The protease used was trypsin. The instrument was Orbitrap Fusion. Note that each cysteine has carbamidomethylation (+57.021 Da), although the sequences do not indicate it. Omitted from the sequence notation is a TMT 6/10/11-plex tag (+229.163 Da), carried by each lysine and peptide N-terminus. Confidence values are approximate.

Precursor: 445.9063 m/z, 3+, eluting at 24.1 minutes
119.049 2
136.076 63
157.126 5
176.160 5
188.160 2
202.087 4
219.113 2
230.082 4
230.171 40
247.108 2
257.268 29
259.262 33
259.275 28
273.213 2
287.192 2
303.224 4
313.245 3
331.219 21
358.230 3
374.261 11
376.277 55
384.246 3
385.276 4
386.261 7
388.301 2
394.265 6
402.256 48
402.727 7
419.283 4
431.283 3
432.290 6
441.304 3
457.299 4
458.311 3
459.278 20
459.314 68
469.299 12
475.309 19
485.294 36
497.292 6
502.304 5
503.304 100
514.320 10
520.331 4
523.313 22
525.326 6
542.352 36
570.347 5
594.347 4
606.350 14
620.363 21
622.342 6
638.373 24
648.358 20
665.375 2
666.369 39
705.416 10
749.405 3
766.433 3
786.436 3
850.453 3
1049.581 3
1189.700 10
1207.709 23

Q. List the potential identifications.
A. TATYM(ox)M(ox)K
Probability correct: 99%

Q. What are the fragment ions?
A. 136.076: imm Y; 230.171: intact tag; 303.224: a1; 331.219: b1; 374.261: a2; 376.277: y1; 384.246: b2-H2O; 402.256: b2; 459.314: y2-CH4SO; 475.309: a3; 485.294: b3-H2O; 503.304: b3; 523.313: y2; 606.350: y3-CH4SO; 638.373: a4; 648.358: b4-H2O; 666.369: b4; 749.405: b5-CH4SO

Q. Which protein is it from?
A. Spore coat protein F-like protein YhcQ (yhcQ, P54601), residues 90 to 96.

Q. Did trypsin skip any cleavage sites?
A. Zero missed sites.

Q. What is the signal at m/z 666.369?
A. Ion: b4. m/z: 666.369. Corresponds to the first 4 residues (TATY), charge 1+.